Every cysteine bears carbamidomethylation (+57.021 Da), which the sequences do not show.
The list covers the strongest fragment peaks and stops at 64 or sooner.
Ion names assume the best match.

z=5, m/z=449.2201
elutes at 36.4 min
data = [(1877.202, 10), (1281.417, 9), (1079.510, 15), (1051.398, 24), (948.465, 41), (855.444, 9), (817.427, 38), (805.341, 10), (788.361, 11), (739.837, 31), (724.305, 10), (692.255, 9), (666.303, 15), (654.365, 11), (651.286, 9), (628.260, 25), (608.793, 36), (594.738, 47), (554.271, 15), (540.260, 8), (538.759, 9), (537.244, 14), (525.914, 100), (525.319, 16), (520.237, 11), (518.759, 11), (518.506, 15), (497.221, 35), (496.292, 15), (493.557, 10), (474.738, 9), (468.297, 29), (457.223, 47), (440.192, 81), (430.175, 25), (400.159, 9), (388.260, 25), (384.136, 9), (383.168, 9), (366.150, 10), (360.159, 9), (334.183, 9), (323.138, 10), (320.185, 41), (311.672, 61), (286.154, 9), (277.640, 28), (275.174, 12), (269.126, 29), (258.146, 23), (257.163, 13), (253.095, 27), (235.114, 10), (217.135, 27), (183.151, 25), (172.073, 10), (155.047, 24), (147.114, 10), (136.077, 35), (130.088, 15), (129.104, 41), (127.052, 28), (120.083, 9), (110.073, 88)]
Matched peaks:
mz,ion
147.11,y1+
275.17,y2+
388.26,y3+
525.32,y4+
654.37,y5+
817.43,y6+
948.47,y7+
474.74,y7++
1079.51,y8+
540.26,y8++
608.79,y9++
666.30,y10++
739.84,y11++
493.56,y11+++
788.36,y12++
525.91,y12+++
172.07,b2+
457.22,b4+
554.27,b5+
277.64,b5++
334.18,b6++
129.10,y1-H2O+
130.09,y1-NH3+
257.16,y2-H2O+
258.15,y2-NH3+
155.05,b2-NH3+
440.19,b4-NH3+
537.24,b5-NH3+
269.13,b5-NH3++
253.10,internal DH
286.15,internal ER
360.16,internal PFD
384.14,internal DHM
430.18,internal YEH
496.29,internal ERPI
497.22,internal PFDH
628.26,internal PFDHM
110.07,imm. H
120.08,imm. F
136.08,imm. Y
Best candidate: GNERPIPFDHMMYEHLQK
Probability correct: 99%
Formula: C99H148N28O28S2 | Bond coverage: 15 of 17 | Protein: Apoptosis-stimulating of p53 protein 1 (PPP1R13B, Q96KQ4) | Organism: Homo sapiens | Measured neutral mass: 2241.064 Da

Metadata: organism=Homo sapiens. Cleavage enzyme: trypsin. Fragment ions were generated by HCD.